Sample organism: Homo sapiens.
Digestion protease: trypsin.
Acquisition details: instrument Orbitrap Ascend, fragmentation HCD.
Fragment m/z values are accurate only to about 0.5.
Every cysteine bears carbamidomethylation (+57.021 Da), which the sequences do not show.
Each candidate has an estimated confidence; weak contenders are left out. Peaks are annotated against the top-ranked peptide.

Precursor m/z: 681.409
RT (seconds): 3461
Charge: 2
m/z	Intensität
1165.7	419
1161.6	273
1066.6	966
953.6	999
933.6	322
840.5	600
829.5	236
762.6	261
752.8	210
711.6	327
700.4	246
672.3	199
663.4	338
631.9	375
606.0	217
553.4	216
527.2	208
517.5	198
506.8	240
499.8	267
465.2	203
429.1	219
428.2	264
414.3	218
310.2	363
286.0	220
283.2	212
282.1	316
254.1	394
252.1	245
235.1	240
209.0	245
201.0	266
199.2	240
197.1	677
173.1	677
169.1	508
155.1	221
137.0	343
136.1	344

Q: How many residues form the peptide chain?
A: Number of residues: 12.

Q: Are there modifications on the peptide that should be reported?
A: Yep: a heavy SILAC label on K12.

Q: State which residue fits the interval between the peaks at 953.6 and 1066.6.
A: The match is leucine or isoleucine (L/I): gap 113.0, residue mass 113.1.

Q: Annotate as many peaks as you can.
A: 155.1 = y1, 169.1 = a2, 197.1 = b2, 254.1 = y2, 631.9 = y11^2, 672.3 = precursor-18^2, 840.5 = y7, 953.6 = y8, 1066.6 = y9, 1165.7 = y10

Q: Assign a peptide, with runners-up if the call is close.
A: VPVLLEEQSIVK[+8.0142]
Conf.: 0.99

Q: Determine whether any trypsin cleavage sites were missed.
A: Zero.

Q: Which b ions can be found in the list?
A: b2.